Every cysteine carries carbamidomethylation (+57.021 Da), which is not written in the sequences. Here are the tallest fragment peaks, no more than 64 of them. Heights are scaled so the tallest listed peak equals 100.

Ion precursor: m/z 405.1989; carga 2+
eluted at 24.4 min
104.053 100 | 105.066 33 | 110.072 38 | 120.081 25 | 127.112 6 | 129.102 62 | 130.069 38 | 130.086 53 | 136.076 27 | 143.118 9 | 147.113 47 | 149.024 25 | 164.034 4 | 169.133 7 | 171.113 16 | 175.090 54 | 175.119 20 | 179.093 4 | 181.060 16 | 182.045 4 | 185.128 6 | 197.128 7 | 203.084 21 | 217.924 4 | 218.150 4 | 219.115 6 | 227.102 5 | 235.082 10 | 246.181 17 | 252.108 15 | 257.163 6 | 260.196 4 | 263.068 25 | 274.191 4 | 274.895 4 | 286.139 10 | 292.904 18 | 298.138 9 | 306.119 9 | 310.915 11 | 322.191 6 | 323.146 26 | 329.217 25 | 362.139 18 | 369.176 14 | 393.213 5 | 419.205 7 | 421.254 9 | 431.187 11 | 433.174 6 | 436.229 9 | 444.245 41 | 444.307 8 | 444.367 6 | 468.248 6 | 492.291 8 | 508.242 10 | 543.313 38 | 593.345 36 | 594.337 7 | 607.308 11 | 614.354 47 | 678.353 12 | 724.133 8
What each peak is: 147.113 = y1, 246.181 = y2, 393.213 = y3, 508.242 = y4, 607.308 = y5, 678.353 = y6, 203.084 = b2, 129.102 = y1-18, 130.086 = y1-17, 329.217 = y3-64, 444.245 = y4-64, 543.313 = y5-64, 175.090 = a2, 286.139 = int. AVD, 362.139 = int. VDM[Oxidation], 433.174 = int. AVDM[Oxidation], 104.053 = imm M
Best match: MAVDM[Oxidation]VK (confidence 0.99)
PTMs: oxidation on M5
Chemical formula: C33H60N8O11S2
Calculated monoisotopic mass: 808.3823 Da
Error: +1.2 ppm
Bond coverage: 6 of 6
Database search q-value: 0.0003
Source protein: Pyruvate, phosphate dikinase (ppdK, A0A0B7GVS2)
Position in protein: 364-370
Neutral mass: 808.383 Da

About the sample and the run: The sample: material: cell pellet. The proteins underwent trypsin digestion. MS instrument: Q Exactive.